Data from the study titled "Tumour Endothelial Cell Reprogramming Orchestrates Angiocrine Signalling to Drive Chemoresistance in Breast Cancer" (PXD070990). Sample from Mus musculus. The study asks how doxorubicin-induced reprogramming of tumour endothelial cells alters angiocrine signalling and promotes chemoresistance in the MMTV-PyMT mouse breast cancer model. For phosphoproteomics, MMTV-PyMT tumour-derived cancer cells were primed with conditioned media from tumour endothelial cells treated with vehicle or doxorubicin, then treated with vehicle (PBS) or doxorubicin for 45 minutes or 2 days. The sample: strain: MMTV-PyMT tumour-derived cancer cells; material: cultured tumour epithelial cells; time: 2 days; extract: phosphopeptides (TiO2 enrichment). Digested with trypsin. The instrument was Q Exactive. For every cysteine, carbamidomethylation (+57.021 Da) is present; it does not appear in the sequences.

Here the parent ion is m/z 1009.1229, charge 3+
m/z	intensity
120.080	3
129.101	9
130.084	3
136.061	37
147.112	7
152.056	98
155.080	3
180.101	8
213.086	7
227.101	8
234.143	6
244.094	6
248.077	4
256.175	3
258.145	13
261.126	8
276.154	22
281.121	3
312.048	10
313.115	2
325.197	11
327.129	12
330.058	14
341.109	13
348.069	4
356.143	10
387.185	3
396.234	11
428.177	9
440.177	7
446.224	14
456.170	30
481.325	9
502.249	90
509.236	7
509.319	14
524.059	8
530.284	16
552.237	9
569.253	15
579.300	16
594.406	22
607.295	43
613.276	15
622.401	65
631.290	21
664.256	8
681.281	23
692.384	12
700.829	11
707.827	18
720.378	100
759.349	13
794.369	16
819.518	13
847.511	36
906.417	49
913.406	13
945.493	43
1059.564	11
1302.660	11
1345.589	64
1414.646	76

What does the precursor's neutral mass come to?
By the relation M = (m/z − 1.00728) × 3, M is 3024.347 Da.

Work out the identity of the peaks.
147.112 y1; 276.154 y2; 502.249 y4; 631.290 y5; 759.349 y6; 906.417 y7; 256.175 b2; 607.295 b5; 720.378 b6; 945.493 b9; 700.829 b13++; 129.101 y1-H2O; 130.084 y1-NH3; 258.145 y2-H2O; 387.185 y3-H2O; 613.276 y5-H2O; 1414.646 y12-H3PO4; 707.827 y12-H3PO4++; 120.080 b2-NH3++; 325.197 b3-H3PO4; 396.234 b4-H3PO4; 509.319 b5-H3PO4; 622.401 b6-H3PO4; 847.511 b9-H3PO4; 579.300 a5; 692.384 a6; 155.080 internal PG; 213.086 internal PD; 227.101 internal EP; 327.129 internal PDN; 356.143 internal EPE; 456.170 internal PDNE; 552.237 internal PGAPDN; 569.253 internal PDNEL

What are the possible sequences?
* RVS[Phospho]AILPGAPDNELPS[Phospho]NEVFQEPEEK (0.99)

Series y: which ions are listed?
y1, y2, y4, y5, y6 and y7.